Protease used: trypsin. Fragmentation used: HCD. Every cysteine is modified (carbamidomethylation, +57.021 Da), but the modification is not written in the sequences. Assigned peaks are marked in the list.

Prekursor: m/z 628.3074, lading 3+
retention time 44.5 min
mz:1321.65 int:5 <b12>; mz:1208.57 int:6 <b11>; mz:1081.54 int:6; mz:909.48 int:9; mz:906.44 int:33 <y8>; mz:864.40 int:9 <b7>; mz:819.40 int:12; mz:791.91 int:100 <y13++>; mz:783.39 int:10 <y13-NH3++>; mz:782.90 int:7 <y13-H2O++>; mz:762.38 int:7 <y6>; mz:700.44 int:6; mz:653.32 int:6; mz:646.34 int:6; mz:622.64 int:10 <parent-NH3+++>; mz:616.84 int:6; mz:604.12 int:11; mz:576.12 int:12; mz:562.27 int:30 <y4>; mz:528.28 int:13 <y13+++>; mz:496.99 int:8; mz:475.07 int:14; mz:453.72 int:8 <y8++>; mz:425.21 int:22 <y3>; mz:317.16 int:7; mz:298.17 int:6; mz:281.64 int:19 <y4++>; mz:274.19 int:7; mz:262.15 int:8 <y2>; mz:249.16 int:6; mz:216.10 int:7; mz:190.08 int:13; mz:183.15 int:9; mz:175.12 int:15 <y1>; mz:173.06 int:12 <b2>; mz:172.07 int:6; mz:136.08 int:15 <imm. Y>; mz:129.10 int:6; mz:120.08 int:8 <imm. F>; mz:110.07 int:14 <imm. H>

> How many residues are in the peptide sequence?
Residues: 16.

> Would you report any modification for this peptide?
The answer is no.

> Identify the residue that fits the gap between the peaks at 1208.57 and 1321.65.
Gap 113.08: leucine or isoleucine (L/I), residue mass 113.08.

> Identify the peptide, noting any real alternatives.
DGQPFRYISGSIHYSR, secure